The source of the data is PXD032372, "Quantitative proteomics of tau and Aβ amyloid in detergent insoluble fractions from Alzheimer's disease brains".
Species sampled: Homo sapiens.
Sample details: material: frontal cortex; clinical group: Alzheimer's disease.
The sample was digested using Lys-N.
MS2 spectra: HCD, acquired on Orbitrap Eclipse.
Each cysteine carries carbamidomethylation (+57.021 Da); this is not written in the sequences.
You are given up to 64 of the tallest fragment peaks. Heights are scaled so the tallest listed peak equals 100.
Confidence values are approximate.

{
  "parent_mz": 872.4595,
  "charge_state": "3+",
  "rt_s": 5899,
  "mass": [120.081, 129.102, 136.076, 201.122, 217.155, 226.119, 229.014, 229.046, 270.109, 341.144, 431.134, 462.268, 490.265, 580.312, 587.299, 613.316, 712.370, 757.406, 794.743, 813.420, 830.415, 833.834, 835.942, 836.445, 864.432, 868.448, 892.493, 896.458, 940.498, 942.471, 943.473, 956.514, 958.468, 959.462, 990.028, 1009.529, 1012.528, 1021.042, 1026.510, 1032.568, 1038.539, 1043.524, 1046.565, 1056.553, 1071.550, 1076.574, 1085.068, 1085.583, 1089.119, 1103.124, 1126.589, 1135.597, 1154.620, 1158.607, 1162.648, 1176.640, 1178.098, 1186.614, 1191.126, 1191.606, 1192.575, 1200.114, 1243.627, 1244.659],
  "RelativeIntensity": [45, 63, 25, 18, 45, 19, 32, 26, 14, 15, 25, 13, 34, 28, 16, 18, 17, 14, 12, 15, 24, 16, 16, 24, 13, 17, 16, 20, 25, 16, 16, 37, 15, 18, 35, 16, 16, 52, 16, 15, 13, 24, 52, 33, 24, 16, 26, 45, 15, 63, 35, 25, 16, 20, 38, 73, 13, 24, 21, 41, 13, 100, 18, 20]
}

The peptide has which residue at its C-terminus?
Residue: valine (V).

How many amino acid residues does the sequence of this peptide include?
Residue count: 24.

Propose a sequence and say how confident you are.
1) KVDFPQDQLTALTGRIQEAGTEVV - secure

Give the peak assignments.
217.155  y2
1158.607  y11
490.265  b4
830.415  b7
958.468  b8
1071.550  b9
1243.627  b11
835.942  b15++
892.493  b16++
956.514  b17++
1021.042  b18++
1056.553  b19++
1085.068  b20++
1135.597  b21++
1200.114  b22++
942.471  y18-NH3++
613.316  b11-H2O++
1012.528  b18-NH3++
1076.574  b20-NH3++
1126.589  b21-H2O++
1191.126  b22-H2O++
1191.606  b22-NH3++
462.268  a4
226.119  internal PQ
341.144  internal PQD
120.081  F immonium
836.445  b15++ M+1

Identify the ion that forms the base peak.
Peak m/z 1200.114 -> b22++: the first 22 residues (KVDFPQDQLTALTGRIQEAGTE), charge 2+.

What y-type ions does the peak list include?
y2 and y11.

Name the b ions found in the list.
b4, b7, b8, b9, b11, b15, b16, b17, b18, b19, b20, b21 and b22.

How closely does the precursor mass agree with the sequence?
The error is -1.4 ppm relative to the theoretical m/z of 872.4607.